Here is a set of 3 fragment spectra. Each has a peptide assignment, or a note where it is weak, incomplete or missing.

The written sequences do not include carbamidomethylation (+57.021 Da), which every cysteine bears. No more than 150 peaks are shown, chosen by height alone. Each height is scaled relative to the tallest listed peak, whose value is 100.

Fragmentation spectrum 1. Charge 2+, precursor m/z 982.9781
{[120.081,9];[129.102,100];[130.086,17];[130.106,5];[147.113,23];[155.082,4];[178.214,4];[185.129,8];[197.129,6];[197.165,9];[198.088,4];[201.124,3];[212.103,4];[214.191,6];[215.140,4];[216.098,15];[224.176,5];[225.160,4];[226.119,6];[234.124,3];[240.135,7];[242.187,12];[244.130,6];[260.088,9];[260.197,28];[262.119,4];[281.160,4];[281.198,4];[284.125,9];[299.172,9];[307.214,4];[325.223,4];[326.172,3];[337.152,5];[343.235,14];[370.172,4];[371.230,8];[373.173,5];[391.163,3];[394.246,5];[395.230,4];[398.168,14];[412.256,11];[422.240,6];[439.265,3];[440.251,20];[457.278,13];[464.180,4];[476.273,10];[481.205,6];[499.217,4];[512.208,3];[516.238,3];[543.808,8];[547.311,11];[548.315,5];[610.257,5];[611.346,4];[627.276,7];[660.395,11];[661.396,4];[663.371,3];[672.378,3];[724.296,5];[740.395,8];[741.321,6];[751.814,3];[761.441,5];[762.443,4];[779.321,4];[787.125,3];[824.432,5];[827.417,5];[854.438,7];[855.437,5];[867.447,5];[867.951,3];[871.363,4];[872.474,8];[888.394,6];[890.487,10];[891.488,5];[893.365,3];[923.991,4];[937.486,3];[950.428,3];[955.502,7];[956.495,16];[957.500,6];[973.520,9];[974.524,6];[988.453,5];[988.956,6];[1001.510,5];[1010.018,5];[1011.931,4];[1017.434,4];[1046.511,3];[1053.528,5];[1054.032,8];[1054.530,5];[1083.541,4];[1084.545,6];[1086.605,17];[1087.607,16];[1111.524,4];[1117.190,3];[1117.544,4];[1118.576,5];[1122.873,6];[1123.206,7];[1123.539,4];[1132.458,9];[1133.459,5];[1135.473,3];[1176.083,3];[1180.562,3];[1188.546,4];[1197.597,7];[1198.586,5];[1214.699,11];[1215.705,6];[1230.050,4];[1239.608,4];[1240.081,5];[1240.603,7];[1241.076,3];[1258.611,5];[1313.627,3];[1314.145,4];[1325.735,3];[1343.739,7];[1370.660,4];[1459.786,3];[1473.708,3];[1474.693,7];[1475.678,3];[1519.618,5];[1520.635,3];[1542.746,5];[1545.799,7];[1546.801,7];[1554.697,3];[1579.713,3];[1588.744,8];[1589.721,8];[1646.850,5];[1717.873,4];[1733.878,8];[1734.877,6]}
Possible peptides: no reliable match

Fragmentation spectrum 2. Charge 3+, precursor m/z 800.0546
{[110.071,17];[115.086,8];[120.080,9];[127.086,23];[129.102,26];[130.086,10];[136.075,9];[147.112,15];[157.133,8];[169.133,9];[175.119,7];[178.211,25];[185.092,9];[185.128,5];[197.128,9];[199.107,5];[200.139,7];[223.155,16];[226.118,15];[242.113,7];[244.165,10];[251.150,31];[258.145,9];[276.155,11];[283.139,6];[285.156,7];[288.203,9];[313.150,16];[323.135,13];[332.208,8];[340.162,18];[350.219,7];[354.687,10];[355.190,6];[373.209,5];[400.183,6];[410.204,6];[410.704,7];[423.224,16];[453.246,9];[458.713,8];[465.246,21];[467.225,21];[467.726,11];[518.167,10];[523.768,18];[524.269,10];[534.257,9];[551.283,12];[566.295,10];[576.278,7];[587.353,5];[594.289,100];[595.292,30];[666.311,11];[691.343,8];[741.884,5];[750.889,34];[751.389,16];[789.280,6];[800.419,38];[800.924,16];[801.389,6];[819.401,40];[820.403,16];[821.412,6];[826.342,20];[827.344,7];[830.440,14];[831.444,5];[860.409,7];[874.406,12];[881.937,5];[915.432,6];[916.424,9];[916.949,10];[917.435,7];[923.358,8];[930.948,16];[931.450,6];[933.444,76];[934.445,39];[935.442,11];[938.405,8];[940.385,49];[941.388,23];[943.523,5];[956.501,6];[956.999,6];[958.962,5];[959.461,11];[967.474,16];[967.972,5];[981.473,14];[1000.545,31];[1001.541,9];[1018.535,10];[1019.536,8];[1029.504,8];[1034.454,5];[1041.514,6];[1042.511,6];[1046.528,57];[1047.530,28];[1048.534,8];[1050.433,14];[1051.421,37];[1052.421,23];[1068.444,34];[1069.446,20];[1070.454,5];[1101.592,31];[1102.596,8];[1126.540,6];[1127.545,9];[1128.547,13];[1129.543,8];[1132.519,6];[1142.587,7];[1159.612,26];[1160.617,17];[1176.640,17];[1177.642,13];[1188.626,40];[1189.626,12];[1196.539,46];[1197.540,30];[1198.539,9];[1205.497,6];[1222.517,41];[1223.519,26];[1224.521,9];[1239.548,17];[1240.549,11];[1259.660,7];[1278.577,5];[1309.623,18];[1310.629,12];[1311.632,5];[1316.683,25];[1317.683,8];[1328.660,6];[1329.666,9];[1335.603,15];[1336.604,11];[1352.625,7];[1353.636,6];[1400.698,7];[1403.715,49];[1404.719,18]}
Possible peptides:
1. (+42.01)-GTY(+79.97)GRAAVPSGASTGINEAVELR (more likely than not, 70%)
2. (+42.01)-GT(+79.97)YGRAAVPSGASTGINEAVELR (less likely, 30%)
Fragment assignments for the first candidate:
* 136.075 = immonium Y
* 175.119 = y1
* 242.113 = int. PSG
* 285.156 = int. GIN
* 288.203 = y2
* 313.150 = int. PSGA
* 400.183 = int. PSGAS
* 587.353 = y5
* 741.884 = y15-H2O++
* 750.889 = y15++
* 751.389 = y15++ M+1
* 830.440 = y7
* 831.444 = y7 M+1
* 943.523 = y8
* 1000.545 = y9
* 1001.541 = y9 M+1
* 1101.592 = y10
* 1102.596 = y10 M+1
* 1188.626 = y11
* 1189.626 = y11 M+1
* 1259.660 = y12
* 1316.683 = y13
* 1317.683 = y13 M+1
* 1403.715 = y14
* 1404.719 = y14 M+1

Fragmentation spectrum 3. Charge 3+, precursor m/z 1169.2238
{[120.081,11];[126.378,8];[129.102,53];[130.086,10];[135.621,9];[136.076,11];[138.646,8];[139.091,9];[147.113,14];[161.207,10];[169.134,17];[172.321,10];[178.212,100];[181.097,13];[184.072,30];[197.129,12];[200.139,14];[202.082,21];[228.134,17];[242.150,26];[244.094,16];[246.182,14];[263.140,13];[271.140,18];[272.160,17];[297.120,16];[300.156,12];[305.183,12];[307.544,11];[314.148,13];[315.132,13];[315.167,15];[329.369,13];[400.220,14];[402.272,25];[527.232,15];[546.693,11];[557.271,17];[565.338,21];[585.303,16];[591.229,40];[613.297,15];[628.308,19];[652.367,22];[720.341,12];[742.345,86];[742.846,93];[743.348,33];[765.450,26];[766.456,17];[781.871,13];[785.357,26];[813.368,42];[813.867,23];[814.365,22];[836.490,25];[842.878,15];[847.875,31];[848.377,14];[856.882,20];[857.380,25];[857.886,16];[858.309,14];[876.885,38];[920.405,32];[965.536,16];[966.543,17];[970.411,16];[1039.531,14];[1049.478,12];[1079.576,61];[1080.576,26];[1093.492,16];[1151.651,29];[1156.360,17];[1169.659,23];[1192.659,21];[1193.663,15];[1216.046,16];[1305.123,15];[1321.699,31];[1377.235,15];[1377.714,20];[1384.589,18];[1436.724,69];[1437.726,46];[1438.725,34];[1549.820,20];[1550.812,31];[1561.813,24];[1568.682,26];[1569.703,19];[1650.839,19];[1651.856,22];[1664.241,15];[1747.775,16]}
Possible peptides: no peptide assigned

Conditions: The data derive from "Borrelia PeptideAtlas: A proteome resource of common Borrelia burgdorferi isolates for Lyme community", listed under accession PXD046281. Species: Borreliella burgdorferi. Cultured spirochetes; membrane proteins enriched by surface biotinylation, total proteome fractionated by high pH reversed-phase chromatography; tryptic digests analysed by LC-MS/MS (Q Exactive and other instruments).